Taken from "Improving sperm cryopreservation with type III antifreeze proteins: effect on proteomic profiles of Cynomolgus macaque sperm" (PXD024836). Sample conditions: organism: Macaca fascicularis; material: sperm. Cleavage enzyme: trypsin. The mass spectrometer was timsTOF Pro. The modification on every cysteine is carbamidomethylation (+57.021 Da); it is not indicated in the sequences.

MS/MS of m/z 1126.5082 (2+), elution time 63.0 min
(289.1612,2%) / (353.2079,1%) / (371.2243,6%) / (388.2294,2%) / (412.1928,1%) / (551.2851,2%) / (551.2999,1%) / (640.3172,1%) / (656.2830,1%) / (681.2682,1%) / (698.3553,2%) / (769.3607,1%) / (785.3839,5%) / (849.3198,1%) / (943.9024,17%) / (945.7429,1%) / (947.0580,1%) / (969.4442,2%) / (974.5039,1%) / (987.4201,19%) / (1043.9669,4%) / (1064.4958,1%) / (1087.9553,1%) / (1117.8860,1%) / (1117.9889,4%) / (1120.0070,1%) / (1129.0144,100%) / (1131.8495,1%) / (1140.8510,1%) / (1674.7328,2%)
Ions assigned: y3-H2O = 371.2243, b6-H2O = 849.3198, y8 = 974.5039, precursor-NH3^2+ = 1117.9889
Candidates: {"EWQFEM(+15.99)QPWQTQDLLEK": 0.60}
Measured neutral mass: 2251.002 Da